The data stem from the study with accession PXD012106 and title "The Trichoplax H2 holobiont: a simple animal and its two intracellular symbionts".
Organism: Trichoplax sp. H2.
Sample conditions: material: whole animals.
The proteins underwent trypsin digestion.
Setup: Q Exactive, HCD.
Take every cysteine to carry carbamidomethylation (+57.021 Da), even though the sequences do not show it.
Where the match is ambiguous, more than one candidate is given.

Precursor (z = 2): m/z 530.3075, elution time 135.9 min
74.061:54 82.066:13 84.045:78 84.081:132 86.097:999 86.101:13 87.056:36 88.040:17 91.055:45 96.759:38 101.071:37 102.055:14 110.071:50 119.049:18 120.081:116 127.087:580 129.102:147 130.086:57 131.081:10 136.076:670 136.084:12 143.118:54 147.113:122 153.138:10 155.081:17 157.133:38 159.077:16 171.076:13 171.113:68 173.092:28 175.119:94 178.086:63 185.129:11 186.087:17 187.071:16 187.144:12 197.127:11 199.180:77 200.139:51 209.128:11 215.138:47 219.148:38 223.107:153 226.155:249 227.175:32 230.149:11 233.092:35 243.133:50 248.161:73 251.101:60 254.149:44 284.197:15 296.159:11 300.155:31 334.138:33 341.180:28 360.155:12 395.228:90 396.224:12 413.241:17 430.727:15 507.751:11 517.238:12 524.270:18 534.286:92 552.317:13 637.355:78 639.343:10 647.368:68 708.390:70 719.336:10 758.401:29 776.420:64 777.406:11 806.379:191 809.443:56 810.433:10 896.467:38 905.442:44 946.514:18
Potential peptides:
  LGIEIGQTTK, 99%
Molecular formula: C46H82N12O16 | Theoretical neutral mass: 1058.5972 Da | Mass error: +3.1 ppm | Explained intensity: 40% | Bonds covered: 7 of 9 | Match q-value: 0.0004 | Source protein: NADH dehydrogenase [ubiquinone] flavoprotein 2, mitochondrial (TRIADDRAFT_24589, B3RVX4) | Position in protein: 116-125 | Residues the ladder does not order: G6-T8
Fragment ions:
ion	m/z
y1	147.113
y2	248.161
y5	534.286
y6	647.368
y7	776.420
y9	946.514
b2	171.113
b3	284.197
b4	413.241
y1-H2O	129.102
y1-NH3	130.086
y2-H2O	230.149
y7-H2O	758.401
b4-H2O	395.228
b9-NH3	896.467
a2	143.118
internal GIE	300.155
immonium T	74.061
immonium E-H2O	84.045
immonium K-NH3	84.081
immonium L/I	86.097
immonium Q	101.071
immonium E	102.055
Likely also present: YSTALEFTK (2+), giving b2 251.101, y4 524.270, y5 637.355, y6 708.390, y7 809.443